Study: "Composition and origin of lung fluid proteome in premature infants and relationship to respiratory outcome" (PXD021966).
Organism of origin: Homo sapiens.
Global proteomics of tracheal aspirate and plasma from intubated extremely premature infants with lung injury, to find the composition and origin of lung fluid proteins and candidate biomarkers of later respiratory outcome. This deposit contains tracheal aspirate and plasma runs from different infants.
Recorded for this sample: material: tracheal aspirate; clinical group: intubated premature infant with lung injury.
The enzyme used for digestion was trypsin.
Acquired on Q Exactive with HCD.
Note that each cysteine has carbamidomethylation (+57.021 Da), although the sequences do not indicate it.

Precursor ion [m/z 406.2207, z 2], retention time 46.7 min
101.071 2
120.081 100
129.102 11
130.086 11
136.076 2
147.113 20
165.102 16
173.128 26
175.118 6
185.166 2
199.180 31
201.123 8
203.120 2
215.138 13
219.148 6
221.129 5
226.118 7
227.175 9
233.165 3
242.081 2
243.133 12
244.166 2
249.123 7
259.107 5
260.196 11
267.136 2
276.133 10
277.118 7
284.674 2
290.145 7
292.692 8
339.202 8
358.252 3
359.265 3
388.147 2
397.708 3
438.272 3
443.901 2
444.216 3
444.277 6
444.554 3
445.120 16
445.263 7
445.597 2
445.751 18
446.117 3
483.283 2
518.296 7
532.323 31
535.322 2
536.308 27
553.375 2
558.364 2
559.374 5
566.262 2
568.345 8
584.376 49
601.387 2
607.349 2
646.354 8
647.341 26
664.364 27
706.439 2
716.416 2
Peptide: FEGLFAK, 55%
Neutral mass: 810.427 Da
Matched peaks: 147.113 (y1), 535.322 (y5), 664.364 (y6), 277.118 (b2), 129.102 (y1-H2O), 130.086 (y1-NH3), 201.123 (y2-NH3), 518.296 (y5-NH3), 646.354 (y6-H2O), 647.341 (y6-NH3), 259.107 (b2-H2O), 249.123 (a2), 397.708 (precursor-NH3++), 120.081 (imm. F)